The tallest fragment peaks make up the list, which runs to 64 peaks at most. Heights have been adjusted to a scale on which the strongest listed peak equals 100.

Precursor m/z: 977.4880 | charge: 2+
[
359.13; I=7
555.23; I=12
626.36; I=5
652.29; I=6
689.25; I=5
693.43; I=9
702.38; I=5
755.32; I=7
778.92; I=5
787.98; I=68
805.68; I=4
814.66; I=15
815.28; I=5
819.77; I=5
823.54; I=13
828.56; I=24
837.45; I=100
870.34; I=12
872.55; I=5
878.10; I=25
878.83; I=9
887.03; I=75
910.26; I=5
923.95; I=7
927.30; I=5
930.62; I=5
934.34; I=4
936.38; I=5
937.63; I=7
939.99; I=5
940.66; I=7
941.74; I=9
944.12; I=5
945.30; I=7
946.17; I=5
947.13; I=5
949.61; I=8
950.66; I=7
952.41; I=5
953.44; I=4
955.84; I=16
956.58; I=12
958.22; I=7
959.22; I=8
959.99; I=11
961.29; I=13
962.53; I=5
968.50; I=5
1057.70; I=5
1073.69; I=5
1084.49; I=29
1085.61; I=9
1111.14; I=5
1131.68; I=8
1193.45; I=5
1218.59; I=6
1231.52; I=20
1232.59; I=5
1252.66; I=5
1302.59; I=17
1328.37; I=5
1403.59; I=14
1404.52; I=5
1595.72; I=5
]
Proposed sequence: (tmt)-EPVAETDIM(ox)ATNGVVY
Estimated probability: 90%
Close rivals: none
Modifications: a TMT 6/10/11-plex tag on the N-terminus and oxidation on M9
Precursor mass error: +0.5 ppm
Share of listed intensity explained: 21%
Backbone bonds with an ion: 8 of 15
From protein: Transforming growth factor-beta-induced protein ig-h3 (Tgfbi, P82198)
Precursor neutral mass: 1952.961 Da
Residues whose order the peaks leave open: P2-V3, T6-I8, N12-Y16
Peak labels: b1 (359.13), b3 (555.23), b4 (626.36), y6 (652.29), b5 (755.32), y8 (870.34), precursor-H2O++ (968.50), b8 (1084.49), b8 13C (1085.61), b9 (1231.52), b9 13C (1232.59), b10 (1302.59), b11 (1403.59), b11 13C (1404.52), y15 (1595.72)

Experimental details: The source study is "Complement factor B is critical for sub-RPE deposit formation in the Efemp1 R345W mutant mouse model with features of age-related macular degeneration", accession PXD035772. Sample organism: Mus musculus. The enzyme used for digestion was trypsin. Spectra were recorded on Orbitrap Fusion Lumos using CID fragmentation. The fragment scans are low resolution (about ±0.5 m/z).